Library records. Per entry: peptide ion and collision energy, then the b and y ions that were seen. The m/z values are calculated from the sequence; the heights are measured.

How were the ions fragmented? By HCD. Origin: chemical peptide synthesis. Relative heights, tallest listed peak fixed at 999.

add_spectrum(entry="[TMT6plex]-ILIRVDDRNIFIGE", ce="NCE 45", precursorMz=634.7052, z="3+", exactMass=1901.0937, msms=[(148.060, 459, "y1"), (205.082, 442, "y2"), (318.166, 49, "y3"), (343.254, 819, "b1"), (363.265, 442, "b4(2+)"), (412.800, 33, "b5(2+)"), (456.338, 999, "b2"), (470.313, 868, "b6(2+)"), (527.827, 819, "b7(2+)"), (569.422, 344, "b3"), (605.877, 49, "b8(2+)"), (662.899, 131, "b9(2+)"), (719.441, 98, "b10(2+)"), (848.462, 213, "y7"), (939.619, 82, "b6"), (963.489, 262, "y8"), (1054.646, 82, "b7")])

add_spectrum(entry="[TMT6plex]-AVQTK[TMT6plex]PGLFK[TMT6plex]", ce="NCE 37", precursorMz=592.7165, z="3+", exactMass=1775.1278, msms=[(301.207, 410, "b1"), (376.276, 300, "y1"), (395.755, 40, "y5(2+)"), (400.276, 290, "b2"), (493.824, 859, "b5(2+)"), (523.344, 260, "y2"), (528.334, 220, "b3"), (542.350, 30, "b6(2+)"), (570.861, 120, "b7(2+)"), (574.384, 150, "y6(2+)"), (624.908, 130, "y7(2+)"), (627.403, 170, "b8(2+)"), (629.382, 130, "b4"), (636.428, 80, "y3"), (688.937, 190, "y8(2+)"), (693.450, 110, "y4"), (700.937, 90, "b9(2+)"), (738.471, 260, "y9(2+)"), (790.502, 999, "y5"), (986.640, 40, "b5"), (1147.760, 20, "y6"), (1248.808, 10, "y7")])

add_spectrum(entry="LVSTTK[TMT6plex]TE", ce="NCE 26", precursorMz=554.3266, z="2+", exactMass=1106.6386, msms=[(213.160, 270, "b2"), (249.108, 140, "y2"), (300.192, 60, "b3"), (448.250, 110, "y6(2+)"), (606.366, 130, "y3"), (707.414, 180, "y4"), (808.461, 190, "y5"), (859.545, 60, "b6"), (895.493, 999, "y6"), (994.562, 50, "y7")])

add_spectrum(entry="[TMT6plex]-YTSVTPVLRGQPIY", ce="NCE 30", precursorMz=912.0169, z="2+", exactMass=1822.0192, msms=[(295.165, 60, "y2"), (392.218, 509, "y3"), (393.234, 999, "b1"), (494.281, 450, "b2"), (581.313, 519, "b3"), (623.871, 440, "b9(2+)"), (652.382, 270, "b10(2+)"), (680.382, 569, "b4"), (715.904, 20, "y13(2+)"), (716.411, 619, "b11(2+)"), (733.399, 100, "y6"), (764.938, 220, "b12(2+)"), (781.429, 869, "b5"), (821.480, 659, "b13(2+)"), (846.483, 70, "y7"), (945.552, 30, "y8"), (977.551, 260, "b7"), (1042.604, 539, "y9"), (1090.635, 80, "b8"), (1143.652, 300, "y10"), (1242.720, 90, "y11"), (1303.757, 30, "b10"), (1329.753, 140, "y12"), (1430.800, 170, "y13"), (1431.816, 130, "b11")])

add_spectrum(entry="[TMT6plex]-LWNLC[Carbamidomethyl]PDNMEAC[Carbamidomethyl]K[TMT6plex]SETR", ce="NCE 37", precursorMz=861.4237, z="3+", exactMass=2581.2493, msms=[(175.119, 290, "y1"), (276.167, 410, "y2"), (343.254, 789, "b1"), (405.209, 50, "y3"), (492.241, 90, "y4"), (529.334, 360, "b2"), (540.787, 80, "y7(2+)"), (643.377, 999, "b3"), (670.829, 30, "y9(2+)"), (727.850, 140, "y10(2+)"), (756.461, 330, "b4"), (833.890, 80, "y12(2+)"), (849.499, 40, "y5"), (913.905, 50, "y13(2+)"), (916.491, 210, "b5"), (970.447, 30, "y14(2+)"), (1009.530, 50, "y6"), (1080.567, 120, "y7"), (1128.571, 90, "b7"), (1209.609, 80, "y8"), (1340.650, 70, "y9"), (1454.693, 90, "y10"), (1666.773, 190, "y12"), (1826.803, 30, "y13")])

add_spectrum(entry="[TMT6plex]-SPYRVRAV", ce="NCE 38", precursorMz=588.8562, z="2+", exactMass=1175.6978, msms=[(118.086, 30, "y1"), (189.123, 50, "y2"), (317.202, 689, "b1"), (345.224, 140, "y3"), (367.213, 90, "b4(2+)"), (430.759, 180, "y7(2+)"), (444.293, 150, "y4"), (494.798, 999, "b6(2+)"), (530.317, 220, "b7(2+)"), (577.318, 140, "b3"), (733.419, 60, "b4"), (860.510, 310, "y7")])